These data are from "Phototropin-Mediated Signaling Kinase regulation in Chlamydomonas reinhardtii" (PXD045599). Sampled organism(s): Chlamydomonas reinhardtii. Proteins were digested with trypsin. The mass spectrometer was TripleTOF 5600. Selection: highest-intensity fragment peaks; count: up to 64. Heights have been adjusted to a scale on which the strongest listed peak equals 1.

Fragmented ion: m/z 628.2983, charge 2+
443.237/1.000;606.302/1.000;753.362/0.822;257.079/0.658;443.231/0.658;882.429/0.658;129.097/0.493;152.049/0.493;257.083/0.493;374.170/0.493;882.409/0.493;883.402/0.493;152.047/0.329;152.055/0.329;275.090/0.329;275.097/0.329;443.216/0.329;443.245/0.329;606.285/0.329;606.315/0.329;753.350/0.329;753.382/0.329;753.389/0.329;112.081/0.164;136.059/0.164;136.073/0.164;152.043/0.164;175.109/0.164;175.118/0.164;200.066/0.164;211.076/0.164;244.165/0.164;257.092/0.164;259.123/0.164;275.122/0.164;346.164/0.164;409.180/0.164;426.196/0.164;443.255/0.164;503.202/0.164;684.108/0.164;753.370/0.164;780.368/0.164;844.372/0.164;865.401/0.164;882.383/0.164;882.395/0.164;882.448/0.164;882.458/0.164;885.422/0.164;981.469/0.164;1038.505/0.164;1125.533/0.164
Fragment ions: y1 (175.118); b2-H2O (200.066); b3-H2O (257.092); b3 (275.097); b4 (374.170); y4 (443.237); b5 (503.202); y5 (606.302); y6 (753.370); y7-NH3 (865.401); y7 (882.409); y8 (981.469); y9 (1038.505); y10 (1125.533)
Proposed peptide: [+43.0058]-SSGVEFYGPNR
Probability: 90%
Modified residues: carbamylation on the N-terminus
Formula: C54H78N16O19
Precursor mass error: +15.2 ppm
Intensity explained: 29%
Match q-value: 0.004
Precursor neutral mass: 1254.582 Da